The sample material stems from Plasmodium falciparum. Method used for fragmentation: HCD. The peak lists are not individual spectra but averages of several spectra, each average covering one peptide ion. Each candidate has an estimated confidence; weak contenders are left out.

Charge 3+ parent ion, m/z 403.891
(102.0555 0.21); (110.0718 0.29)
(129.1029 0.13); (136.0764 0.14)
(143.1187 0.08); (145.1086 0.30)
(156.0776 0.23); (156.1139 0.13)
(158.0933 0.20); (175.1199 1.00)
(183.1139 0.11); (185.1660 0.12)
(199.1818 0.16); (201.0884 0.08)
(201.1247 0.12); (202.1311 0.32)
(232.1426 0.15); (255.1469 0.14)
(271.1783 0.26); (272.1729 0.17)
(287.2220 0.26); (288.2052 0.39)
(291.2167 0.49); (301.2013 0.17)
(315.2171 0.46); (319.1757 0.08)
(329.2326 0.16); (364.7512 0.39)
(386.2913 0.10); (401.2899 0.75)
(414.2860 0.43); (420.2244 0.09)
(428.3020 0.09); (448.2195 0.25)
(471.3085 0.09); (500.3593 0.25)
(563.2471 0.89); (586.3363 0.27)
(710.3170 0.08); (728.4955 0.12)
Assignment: [+144.1021]-SSEDFVILR
ID confidence: 0.99
Other possibilities: none close
PTMs: an iTRAQ 4-plex tag on the N-terminus
Chemical formula: C51[13C]3H88N13[15N]O17
Backbone bonds with an ion: 8 of 8
Taxon: Plasmodium falciparum
Annotation:
(102.0555 0.21) <Imm-E>; (110.0718 0.29) <none>
(129.1029 0.13) <none>; (136.0764 0.14) <none>
(143.1187 0.08) <none>; (145.1086 0.30) <intact tag>
(156.0776 0.23) <none>; (156.1139 0.13) <none>
(158.0933 0.20) <y1-NH3>; (175.1199 1.00) <y1>
(183.1139 0.11) <none>; (185.1660 0.12) <none>
(199.1818 0.16) <none>; (201.0884 0.08) <none>
(201.1247 0.12) <none>; (202.1311 0.32) <none>
(232.1426 0.15) <b1>; (255.1469 0.14) <none>
(271.1783 0.26) <y2-NH3>; (272.1729 0.17) <none>
(287.2220 0.26) <none>; (288.2052 0.39) <y2>
(291.2167 0.49) <none>; (301.2013 0.17) <none>
(315.2171 0.46) <none>; (319.1757 0.08) <b2>
(329.2326 0.16) <none>; (364.7512 0.39) <none>
(386.2913 0.10) <none>; (401.2899 0.75) <y3>
(414.2860 0.43) <none>; (420.2244 0.09) <a3>
(428.3020 0.09) <none>; (448.2195 0.25) <b3>
(471.3085 0.09) <none>; (500.3593 0.25) <y4>
(563.2471 0.89) <b4>; (586.3363 0.27) <none>
(710.3170 0.08) <b5>; (728.4955 0.12) <none>